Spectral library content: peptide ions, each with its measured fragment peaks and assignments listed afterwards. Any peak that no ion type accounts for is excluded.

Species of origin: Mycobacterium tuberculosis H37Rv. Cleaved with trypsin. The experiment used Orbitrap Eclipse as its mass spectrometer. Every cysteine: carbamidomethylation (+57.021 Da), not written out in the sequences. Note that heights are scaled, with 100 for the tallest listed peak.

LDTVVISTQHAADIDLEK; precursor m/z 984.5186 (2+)
<peaks>
110.071(21) (immonium H)
129.102(31) (y1-H2O)
130.086(24) (y1-NH3)
147.113(26) (y1)
201.124(100) (a2)
229.118(78) (b2)
258.146(33) (y2-H2O)
300.193(59) (int. TVV)
312.157(80) (b3-H2O)
342.204(17) (int. IDL)
401.238(17) (a4)
411.226(57) (b4-H2O)
415.222(22) (int. DTVV)
429.236(39) (b4)
504.266(35) (y4)
510.297(20) (b5-H2O)
528.309(29) (b5)
617.350(21) (y5)
803.414(39) (y7)
874.454(32) (y8)
1011.525(25) (y9)
1539.815(19) (y14)
</peaks>
Estimated confidence: 99%

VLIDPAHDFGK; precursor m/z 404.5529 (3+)
<peaks>
110.071(6) (immonium H)
120.081(100) (immonium F)
129.102(28) (y1-H2O)
130.086(6) (y1-NH3)
141.102(3) (int. PA-CO)
147.113(10) (y1)
169.097(3) (int. PA)
185.165(18) (a2)
186.123(3) (y2-H2O)
187.109(4) (y2-NH3)
201.124(4) (int. ID-CO)
204.135(4) (y2)
213.160(4) (b2)
229.119(3) (int. ID)
235.107(4) (int. DF-CO)
253.094(6) (int. HD)
263.104(8) (int. DF)
302.149(4) (y5++)
306.158(3) (int. PAH)
324.131(3) (int. AHD)
351.203(7) (y3)
386.195(18) (y7++)
421.184(8) (int. DPAH)
443.710(4) (y8++)
466.233(6) (y4)
568.255(4) (int. PAHDF)
585.284(2) (y5-H2O)
603.293(11) (y5)
674.327(9) (y6)
771.384(21) (y7)
886.407(6) (y8)
</peaks>
Estimated confidence: 99%

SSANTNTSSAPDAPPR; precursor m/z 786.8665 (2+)
<peaks>
175.072(11) (b2)
175.117(6) (y1)
188.104(5) (int. NT-CO)
216.097(10) (int. NT)
228.098(12) (b3-H2O)
272.173(9) (y2)
287.136(6) (int. ANT)
369.225(62) (y3)
440.262(78) (y4)
444.177(7) (b5-NH3)
461.198(17) (b5)
652.343(100) (y6)
658.273(6) (b7-H2O)
659.267(8) (b7-NH3)
723.383(28) (y7)
745.315(7) (b8-H2O)
810.412(41) (y8)
897.443(62) (y9)
980.475(7) (y10-H2O)
998.492(44) (y10)
1095.515(7) (y11-NH3)
1112.532(62) (y11)
1213.574(26) (y12)
</peaks>
Estimated confidence: 99%

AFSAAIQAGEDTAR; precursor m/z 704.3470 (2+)
<peaks>
120.081(44) (immonium F)
131.081(7) (int. SA-CO)
159.076(13) (int. SA)
175.119(25) (y1)
187.071(5) (int. GE)
191.118(53) (a2)
212.103(10) (int. SAA-H2O)
217.098(8) (int. FS-H2O)
219.113(21) (b2)
230.114(33) (int. SAA)
235.108(4) (int. FS)
242.151(6) (int. IQ)
246.157(7) (y2)
288.135(52) (b3-H2O)
302.099(5) (int. GED)
306.146(20) (b3)
313.188(5) (int. AIQ)
343.198(6) (int. SAAI)
347.205(53) (y3)
359.173(31) (b4-H2O)
377.183(15) (b4)
415.194(6) (y8-H2O++)
420.226(11) (a5)
430.211(14) (b5-H2O)
448.221(17) (b5)
462.233(18) (y4)
543.293(5) (b6-H2O)
591.277(6) (y5)
648.298(66) (y6)
702.307(6) (y7-NH3)
719.334(86) (y7)
829.383(26) (y8-H2O)
830.369(49) (y8-NH3)
847.393(100) (y8)
960.477(90) (y9)
1031.514(62) (y10)
1102.550(22) (y11)
1189.583(40) (y12)
</peaks>
Estimated confidence: 99%